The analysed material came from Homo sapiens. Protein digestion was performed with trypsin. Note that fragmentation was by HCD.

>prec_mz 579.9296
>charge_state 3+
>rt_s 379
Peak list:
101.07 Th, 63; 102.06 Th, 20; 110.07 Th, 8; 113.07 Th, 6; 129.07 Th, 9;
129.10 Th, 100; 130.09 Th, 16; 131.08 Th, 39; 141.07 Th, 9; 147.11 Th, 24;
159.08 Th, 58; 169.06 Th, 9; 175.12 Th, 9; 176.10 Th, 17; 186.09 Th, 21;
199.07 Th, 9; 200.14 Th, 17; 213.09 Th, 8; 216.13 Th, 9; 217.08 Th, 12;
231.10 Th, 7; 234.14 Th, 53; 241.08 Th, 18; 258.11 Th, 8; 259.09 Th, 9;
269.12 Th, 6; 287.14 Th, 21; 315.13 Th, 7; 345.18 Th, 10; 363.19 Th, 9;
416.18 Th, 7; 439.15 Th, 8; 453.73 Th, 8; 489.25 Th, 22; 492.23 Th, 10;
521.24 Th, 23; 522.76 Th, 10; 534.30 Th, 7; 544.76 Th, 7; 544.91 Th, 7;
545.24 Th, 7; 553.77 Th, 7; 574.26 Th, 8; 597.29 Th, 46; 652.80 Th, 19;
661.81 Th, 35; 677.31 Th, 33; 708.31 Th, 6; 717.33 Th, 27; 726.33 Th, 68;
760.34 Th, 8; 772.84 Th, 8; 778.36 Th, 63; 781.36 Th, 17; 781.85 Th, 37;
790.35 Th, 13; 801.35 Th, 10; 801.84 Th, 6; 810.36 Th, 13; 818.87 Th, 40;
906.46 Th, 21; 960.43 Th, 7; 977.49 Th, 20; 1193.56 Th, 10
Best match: TGQEESEAKTGQEESK (secure, 99%)
Chemical formula: C68H112N20O33; Error: -1.8 ppm; Intensity explained: 87%; Protein match: Disintegrin and metalloproteinase domain-containing protein 30 (ADAM30, Q9UKF2); Position in protein: 748-763; Taxon: Homo sapiens; Observed mass: 1736.767 Da; Stretches of unproven order: G11-Q12
Assigned peaks:
147.11	y(1)
234.14	y(2)
363.19	y(3)
492.23	y(4)
677.31	y(6)
778.36	y(7)
906.46	y(8)
453.73	y(8)^2
977.49	y(9)
489.25	y(9)^2
553.77	y(10)^2
1193.56	y(11)
597.29	y(11)^2
661.81	y(12)^2
726.33	y(13)^2
790.35	y(14)^2
818.87	y(15)^2
159.08	b(2)
287.14	b(3)
416.18	b(4)
960.43	b(9)
129.10	y(1)-H2O
130.09	y(1)-NH3
216.13	y(2)-H2O
345.18	y(3)-H2O
760.34	y(7)-H2O
544.76	y(10)-H2O^2
652.80	y(12)-H2O^2
717.33	y(13)-H2O^2
781.36	y(14)-H2O^2
781.85	y(14)-NH3^2
810.36	y(15)-NH3^2
141.07	b(2)-H2O
269.12	b(3)-H2O
131.08	a(2)
574.26	p-NH3^3
186.09	int GQ
199.07	int ES-H2O
200.14	int AK
217.08	int ES
231.10	int EE-CO
241.08	int EE-H2O
258.11	int QE
259.09	int EE
315.13	int GQE
101.07	immonium Q
102.06	immonium E